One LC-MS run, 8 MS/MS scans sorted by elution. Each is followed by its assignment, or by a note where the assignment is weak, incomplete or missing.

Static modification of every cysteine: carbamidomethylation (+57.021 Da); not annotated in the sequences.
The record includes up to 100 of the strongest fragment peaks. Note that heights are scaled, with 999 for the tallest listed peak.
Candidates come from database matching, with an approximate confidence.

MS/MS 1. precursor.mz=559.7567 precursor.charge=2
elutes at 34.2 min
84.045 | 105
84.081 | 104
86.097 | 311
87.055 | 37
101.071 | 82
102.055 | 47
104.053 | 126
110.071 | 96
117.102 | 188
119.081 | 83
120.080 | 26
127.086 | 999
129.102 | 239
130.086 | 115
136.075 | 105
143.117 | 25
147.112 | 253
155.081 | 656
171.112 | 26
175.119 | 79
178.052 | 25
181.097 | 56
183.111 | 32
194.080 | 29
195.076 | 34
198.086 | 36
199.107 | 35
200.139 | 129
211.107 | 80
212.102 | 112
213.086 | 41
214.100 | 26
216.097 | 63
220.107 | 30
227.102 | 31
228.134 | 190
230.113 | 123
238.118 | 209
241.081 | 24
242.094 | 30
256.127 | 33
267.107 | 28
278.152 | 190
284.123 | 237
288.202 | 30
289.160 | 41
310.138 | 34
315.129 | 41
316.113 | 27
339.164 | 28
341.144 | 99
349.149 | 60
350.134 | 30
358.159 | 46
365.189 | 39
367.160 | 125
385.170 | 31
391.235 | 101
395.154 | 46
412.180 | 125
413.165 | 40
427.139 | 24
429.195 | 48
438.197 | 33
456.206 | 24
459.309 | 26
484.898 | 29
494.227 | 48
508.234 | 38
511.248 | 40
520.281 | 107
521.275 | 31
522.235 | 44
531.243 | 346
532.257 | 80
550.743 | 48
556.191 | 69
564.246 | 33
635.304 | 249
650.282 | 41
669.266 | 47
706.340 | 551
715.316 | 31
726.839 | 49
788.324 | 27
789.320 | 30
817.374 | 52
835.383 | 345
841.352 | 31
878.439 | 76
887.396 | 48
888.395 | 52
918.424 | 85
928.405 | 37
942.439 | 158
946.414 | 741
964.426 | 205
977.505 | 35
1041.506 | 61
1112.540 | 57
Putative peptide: GPT(+27.99)EADELMK
Assignment confidence: probable, 90%
Alternatives: none close
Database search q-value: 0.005 | Protein: Glucose-6-phosphate 1-dehydrogenase (G6PD, P11413) | Measured neutral mass: 1117.499 Da
Fragment ions: 84.045 immonium E-H2O; 84.081 immonium K-NH3; 86.097 immonium L/I; 102.055 immonium E; 104.053 immonium M; 127.086 a2; 129.102 y1-H2O; 130.086 y1-NH3; 147.112 y1; 155.081 b2; 199.107 int(PT(+27.99)-CO); 227.102 int(PT(+27.99)); 256.127 a3; 278.152 y2; 284.123 b3; 316.113 int(EAD); 358.159 int(DEL); 385.170 a4; 391.235 y3; 395.154 b4-H2O; 413.165 b4; 429.195 int(ADEL); 520.281 y4; 522.235 y9-H2O++; 531.243 y9++; 550.743 p-H2O++; 635.304 y5; 706.340 y6; 817.374 y7-H2O; 835.383 y7; 841.352 b8; 946.414 y8-H2O; 964.426 y8

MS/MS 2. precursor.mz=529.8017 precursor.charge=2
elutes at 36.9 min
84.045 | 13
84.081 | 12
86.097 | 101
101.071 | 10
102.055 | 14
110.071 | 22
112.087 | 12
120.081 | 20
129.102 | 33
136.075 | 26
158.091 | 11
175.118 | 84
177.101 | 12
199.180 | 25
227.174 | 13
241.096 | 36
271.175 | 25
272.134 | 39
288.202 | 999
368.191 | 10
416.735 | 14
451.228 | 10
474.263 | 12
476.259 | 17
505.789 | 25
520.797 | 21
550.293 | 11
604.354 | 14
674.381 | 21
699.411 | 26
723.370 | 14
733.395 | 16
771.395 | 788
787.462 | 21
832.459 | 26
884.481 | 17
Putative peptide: (+27.99)-SRLTVADIR
Assignment confidence: possible, 45%
Alternatives: S(+27.99)RLTVADIR [possible, 40%]
Same sequence; the site is what is uncertain.
Protein: Glucose-6-phosphate 1-dehydrogenase (G6PD, P11413) | Measured neutral mass: 1057.589 Da
Fragment ions for the first candidate: 86.097 immonium L/I; 112.087 immonium R-NH3; 158.091 y1-NH3; 175.118 y1; 271.175 y2-NH3; 272.134 b2; 288.202 y2; 368.191 b3-NH3; 474.263 y4; 520.797 p-H2O++; 674.381 y6; 771.395 b7; 787.462 y7; 884.481 b8

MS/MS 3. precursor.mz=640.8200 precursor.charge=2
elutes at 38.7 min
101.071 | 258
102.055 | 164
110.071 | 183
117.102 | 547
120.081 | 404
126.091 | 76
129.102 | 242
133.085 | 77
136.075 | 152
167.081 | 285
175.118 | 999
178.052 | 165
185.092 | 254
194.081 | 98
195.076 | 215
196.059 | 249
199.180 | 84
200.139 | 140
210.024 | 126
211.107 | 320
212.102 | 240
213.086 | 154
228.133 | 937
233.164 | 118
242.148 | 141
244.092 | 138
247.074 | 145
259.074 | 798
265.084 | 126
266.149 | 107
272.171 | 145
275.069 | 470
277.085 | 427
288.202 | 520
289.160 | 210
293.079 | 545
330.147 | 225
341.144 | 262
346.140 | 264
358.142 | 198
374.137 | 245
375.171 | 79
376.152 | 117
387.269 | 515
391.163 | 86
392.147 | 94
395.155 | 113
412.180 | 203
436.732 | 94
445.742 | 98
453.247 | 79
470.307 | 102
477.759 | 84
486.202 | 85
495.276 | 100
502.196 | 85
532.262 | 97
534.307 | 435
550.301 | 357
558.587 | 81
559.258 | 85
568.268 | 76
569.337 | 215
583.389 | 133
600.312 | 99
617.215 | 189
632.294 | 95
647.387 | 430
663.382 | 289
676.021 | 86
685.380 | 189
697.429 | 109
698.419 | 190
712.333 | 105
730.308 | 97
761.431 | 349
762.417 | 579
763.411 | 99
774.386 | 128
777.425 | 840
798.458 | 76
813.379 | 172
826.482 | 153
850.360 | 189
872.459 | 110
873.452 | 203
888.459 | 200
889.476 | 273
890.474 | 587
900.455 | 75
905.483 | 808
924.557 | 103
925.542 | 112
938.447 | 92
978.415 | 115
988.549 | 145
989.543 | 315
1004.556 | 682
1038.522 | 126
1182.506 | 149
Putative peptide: EM(+15.99)VQNLM(+31.99)VLR
Assignment confidence: probable, 90%
Alternatives: none close
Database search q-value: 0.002 | Protein: Glucose-6-phosphate 1-dehydrogenase (G6PD, P11413) | Measured neutral mass: 1279.625 Da
Fragment ions: 101.071 immonium Q; 102.055 a1; 175.118 y1; 213.086 b2-CH4SO; 259.074 b2-H2O; 277.085 b2; 288.202 y2; 358.142 b3-H2O; 375.171 int(M(+15.99)VQ); 376.152 b3; 387.269 y3; 391.163 int(NLM(+31.99)); 453.247 y7++; 486.202 b4-H2O; 550.301 y4; 663.382 y5; 777.425 y6; 888.459 y7-NH3; 905.483 y7; 1004.556 y8

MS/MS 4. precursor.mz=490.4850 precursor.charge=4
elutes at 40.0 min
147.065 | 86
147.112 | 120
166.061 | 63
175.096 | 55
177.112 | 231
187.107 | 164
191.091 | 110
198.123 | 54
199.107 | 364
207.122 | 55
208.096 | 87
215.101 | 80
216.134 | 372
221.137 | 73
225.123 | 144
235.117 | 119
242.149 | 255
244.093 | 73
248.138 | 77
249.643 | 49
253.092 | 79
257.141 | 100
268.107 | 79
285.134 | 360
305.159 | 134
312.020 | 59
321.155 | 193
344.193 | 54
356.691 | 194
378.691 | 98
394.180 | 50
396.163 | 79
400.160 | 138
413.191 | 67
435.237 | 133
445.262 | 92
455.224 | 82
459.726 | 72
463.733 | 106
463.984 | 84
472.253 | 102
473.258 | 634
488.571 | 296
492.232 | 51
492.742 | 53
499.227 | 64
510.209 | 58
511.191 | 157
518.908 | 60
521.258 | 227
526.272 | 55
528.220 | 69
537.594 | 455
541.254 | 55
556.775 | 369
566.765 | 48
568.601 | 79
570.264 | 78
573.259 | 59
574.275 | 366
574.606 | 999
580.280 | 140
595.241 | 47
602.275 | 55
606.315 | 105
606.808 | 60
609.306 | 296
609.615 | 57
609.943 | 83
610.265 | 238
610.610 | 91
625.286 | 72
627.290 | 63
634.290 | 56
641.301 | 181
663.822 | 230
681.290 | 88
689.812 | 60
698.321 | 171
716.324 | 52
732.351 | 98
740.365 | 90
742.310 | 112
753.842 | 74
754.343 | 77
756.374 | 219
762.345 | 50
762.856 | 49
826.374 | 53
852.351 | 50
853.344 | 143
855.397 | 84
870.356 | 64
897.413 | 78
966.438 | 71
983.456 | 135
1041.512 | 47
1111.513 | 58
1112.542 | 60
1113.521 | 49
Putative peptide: no peptide assigned
Measured neutral mass: 1957.911 Da

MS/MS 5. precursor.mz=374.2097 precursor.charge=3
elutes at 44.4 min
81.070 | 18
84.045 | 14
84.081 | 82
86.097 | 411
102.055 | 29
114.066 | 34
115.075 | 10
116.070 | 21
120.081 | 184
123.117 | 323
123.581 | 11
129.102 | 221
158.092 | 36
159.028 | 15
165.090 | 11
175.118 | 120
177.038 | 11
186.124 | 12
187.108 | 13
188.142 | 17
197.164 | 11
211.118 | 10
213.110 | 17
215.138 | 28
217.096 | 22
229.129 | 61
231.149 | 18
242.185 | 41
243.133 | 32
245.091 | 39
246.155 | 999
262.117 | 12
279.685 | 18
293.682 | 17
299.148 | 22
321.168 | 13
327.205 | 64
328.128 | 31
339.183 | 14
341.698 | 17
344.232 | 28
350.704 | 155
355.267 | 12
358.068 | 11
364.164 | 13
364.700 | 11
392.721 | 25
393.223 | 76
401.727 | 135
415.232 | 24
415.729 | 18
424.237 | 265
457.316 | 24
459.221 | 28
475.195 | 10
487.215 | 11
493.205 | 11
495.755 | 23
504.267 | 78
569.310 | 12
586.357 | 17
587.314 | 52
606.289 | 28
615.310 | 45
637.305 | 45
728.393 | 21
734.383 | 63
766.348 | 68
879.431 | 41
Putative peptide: LKLED(-18.01)FFAR
Assignment confidence: probable, 85%
Alternatives: none close
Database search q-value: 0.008 | Protein: Glucose-6-phosphate 1-dehydrogenase (G6PD, P11413) | Measured neutral mass: 1119.607 Da
Fragment ions: 84.045 immonium E-H2O; 84.081 immonium K-NH3; 86.097 immonium L/I; 102.055 immonium E; 120.081 immonium F; 123.581 y2++; 158.092 y1-NH3; 175.118 y1; 215.138 int(LE-CO); 217.096 int(D(-18.01)F-CO); 229.129 y2-NH3; 242.185 b2; 243.133 int(LE); 245.091 int(D(-18.01)F); 246.155 y2; 355.267 b3; 364.700 b6++; 393.223 y3; 487.215 int(LED(-18.01)F); 495.755 y8-NH3++; 504.267 y8++; 637.305 y5; 728.393 b6; 766.348 y6; 879.431 y7

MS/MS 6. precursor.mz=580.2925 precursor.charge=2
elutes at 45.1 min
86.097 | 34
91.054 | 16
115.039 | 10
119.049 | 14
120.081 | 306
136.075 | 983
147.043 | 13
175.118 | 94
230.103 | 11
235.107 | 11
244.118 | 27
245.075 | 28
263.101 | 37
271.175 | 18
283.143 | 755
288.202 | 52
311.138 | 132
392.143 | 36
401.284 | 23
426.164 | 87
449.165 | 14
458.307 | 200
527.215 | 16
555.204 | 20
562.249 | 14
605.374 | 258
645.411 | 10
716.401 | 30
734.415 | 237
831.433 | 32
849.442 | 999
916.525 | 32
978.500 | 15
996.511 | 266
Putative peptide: YFDEFGIIR
Assignment confidence: confident, 99%
Alternatives: none close
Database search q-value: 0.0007 | Protein: Glucose-6-phosphate 1-dehydrogenase (G6PD, P11413) | Measured neutral mass: 1158.570 Da
Fragment ions: 86.097 immonium L/I; 120.081 immonium F; 136.075 immonium Y; 175.118 y1; 235.107 int(FD-CO); 245.075 int(DE); 263.101 int(FD); 271.175 y2-NH3; 283.143 a2; 288.202 y2; 311.138 b2; 392.143 int(FDE); 401.284 y3; 426.164 b3; 449.165 int(DEFG); 458.307 y4; 527.215 a4; 555.204 b4; 605.374 y5; 716.401 y6-H2O; 734.415 y6; 831.433 y7-H2O; 849.442 y7; 978.500 y8-H2O; 996.511 y8

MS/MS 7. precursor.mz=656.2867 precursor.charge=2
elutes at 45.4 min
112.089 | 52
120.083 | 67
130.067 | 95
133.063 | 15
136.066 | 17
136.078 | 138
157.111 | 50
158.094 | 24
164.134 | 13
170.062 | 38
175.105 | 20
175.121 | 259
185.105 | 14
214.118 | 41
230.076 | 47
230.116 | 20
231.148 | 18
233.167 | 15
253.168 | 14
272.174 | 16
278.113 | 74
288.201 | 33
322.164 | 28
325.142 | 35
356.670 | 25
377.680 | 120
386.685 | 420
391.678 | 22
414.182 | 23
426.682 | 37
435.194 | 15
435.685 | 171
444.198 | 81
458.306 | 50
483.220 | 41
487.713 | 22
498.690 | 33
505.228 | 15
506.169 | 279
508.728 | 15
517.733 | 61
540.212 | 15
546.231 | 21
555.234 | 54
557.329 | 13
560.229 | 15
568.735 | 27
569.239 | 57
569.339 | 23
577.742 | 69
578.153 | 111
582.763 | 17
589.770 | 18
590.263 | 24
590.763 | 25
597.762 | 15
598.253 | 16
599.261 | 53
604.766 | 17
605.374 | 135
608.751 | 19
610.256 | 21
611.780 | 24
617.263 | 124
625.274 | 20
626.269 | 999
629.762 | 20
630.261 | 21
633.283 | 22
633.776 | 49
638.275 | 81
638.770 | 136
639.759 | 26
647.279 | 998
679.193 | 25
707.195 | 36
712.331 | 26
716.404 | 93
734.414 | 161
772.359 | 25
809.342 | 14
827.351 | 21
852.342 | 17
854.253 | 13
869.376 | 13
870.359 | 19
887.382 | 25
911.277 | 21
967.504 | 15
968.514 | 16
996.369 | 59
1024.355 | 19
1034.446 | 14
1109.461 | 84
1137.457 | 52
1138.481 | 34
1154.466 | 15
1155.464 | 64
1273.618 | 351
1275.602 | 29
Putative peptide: GGYFDEFGIIR + a calcium ion in place of two protons (+37.947 Da) (site open)
Assignment confidence: probable, 90%
Alternatives: none close
Protein: Glucose-6-phosphate 1-dehydrogenase (G6PD, P11413) | Measured neutral mass: 1310.559 Da
Fragment ions: 120.083 immonium F; 136.078 immonium Y; 158.094 y1-NH3; 175.121 y1; 278.113 b3; 288.201 y2; 435.194 y7-H2O++; 435.685 y7-NH3++; 444.198 y7++; 458.306 y4; 508.728 y8-H2O++; 517.733 y8++; 578.153 b5; 590.263 y9-H2O++; 590.763 y9-H2O++ isotope; 599.261 y9++; 605.374 y5; 647.279 p-H2O++; 707.195 b6; 716.404 y6-H2O; 734.414 y6; 854.253 b7; 869.376 y7-H2O; 870.359 y7-NH3; 887.382 y7; 911.277 b8; 996.369 a9; 1024.355 b9; 1034.446 y8; 1109.461 a10; 1137.457 b10

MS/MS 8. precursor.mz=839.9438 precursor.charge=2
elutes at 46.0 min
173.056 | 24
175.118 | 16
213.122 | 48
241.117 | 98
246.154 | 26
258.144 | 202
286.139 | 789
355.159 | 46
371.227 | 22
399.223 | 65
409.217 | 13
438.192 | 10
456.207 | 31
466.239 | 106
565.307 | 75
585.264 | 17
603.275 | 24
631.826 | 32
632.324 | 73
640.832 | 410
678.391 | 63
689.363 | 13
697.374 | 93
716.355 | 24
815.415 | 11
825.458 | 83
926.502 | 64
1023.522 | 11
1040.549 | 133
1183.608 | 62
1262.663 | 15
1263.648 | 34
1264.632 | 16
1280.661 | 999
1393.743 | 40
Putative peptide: DGLLPE(+14.02)NTFIVGYAR
Assignment confidence: probable, 90%
Alternatives: none close
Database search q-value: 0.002 | Protein: Glucose-6-phosphate 1-dehydrogenase (G6PD, P11413) | Measured neutral mass: 1677.873 Da
Fragment ions: 173.056 b2; 175.118 y1; 213.122 int(PE(+14.02)-CO); 241.117 int(PE(+14.02)); 246.154 y2; 258.144 a3; 286.139 b3; 355.159 int(PE(+14.02)N); 371.227 a4; 399.223 b4; 409.217 y3; 456.207 int(PE(+14.02)NT); 466.239 y4; 565.307 y5; 603.275 int(PE(+14.02)NTF); 631.826 y11-H2O++; 632.324 y11-NH3++; 640.832 y11++; 678.391 y6; 697.374 y12++; 716.355 int(PE(+14.02)NTFI); 825.458 y7; 926.502 y8; 1023.522 y9-NH3; 1040.549 y9; 1183.608 y10; 1280.661 y11; 1393.743 y12

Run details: This sample is of Homo sapiens origin. The study asks which posttranslational modifications of G6PD depend on acetylation of lysine 403. Site-specifically acetylated, Flag-tagged G6PD (acetyl-K403, or a control variant) was expressed in HEK293T cells by genetic code expansion, co-expressed with active Fyn kinase or catalytically inactive Fyn. It was then immunoprecipitated and analysed by LC-MS/MS for modification sites. Conditions of this sample: strain: HEK293T; material: immunoprecipitated Flag-tagged G6PD (gel band); extract: anti-Flag immunoprecipitation, in-gel tryptic digest. The protease used was trypsin. Instrument used: Q Exactive. Fragmentation used: HCD.